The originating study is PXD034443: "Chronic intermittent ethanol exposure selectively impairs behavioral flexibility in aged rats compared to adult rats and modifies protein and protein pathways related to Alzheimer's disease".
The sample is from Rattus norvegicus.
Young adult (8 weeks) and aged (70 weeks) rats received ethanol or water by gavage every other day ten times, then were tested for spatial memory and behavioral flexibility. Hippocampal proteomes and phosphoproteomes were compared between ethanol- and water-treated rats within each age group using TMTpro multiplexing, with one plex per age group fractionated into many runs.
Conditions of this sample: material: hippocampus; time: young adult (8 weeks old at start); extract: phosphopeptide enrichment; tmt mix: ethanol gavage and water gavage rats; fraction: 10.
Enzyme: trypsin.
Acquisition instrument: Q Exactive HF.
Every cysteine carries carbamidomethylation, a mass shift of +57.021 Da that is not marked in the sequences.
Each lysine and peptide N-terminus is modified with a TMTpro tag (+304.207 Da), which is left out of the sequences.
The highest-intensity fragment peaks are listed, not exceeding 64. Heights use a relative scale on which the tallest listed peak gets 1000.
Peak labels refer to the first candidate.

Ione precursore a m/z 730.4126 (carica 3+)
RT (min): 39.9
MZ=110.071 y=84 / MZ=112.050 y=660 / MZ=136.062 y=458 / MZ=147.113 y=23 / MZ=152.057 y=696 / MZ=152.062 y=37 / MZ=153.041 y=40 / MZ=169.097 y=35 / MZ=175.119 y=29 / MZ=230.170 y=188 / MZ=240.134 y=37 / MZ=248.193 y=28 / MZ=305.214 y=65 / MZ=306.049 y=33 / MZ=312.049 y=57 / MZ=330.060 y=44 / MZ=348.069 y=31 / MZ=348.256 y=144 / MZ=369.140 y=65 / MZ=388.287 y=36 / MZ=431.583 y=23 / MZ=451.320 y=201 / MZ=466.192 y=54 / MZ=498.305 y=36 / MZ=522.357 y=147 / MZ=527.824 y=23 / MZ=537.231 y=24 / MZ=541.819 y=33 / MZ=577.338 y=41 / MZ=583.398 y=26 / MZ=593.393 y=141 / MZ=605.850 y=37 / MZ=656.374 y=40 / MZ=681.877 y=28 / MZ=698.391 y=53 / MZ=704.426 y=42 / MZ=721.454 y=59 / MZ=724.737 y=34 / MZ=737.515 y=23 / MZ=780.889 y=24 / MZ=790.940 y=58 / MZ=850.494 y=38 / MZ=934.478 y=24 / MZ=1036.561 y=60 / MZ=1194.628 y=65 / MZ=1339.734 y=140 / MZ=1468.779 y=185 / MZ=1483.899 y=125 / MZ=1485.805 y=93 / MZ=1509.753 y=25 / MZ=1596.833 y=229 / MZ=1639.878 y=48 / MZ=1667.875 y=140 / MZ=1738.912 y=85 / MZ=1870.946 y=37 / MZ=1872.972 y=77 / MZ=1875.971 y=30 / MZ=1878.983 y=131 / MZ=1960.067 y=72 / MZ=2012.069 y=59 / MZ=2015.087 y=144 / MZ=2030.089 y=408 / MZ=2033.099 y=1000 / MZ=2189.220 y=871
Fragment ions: [(2189.220, "precursor"), (1596.833, "b9"), (451.320, "y1"), (1468.779, "b8"), (522.357, "y2"), (593.393, "y3"), (1667.875, "b10"), (1339.734, "b7"), (1738.912, "b11"), (1194.628, "y9"), (305.214, "tag ion"), (1036.561, "y7"), (721.454, "y4"), (1639.878, "a10"), (704.426, "y4-NH3"), (577.338, "b5++"), (850.494, "y5"), (605.850, "b6++"), (498.305, "b3++"), (724.737, "precursor-NH3+++"), (541.819, "b4++"), (737.515, "b1")]
Candidates:
  KEESAGEEQAAK: 0.99
Calculated monoisotopic mass: 2188.2157 Da; Error: +0.1 ppm; Share of listed intensity explained: 34%; Bond coverage: 10 of 11; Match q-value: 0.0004; Protein: Neurofilament light polypeptide (Nefl, P19527); Protein positions: 528-539; Organism: Rattus norvegicus; Observed mass: 2188.216 Da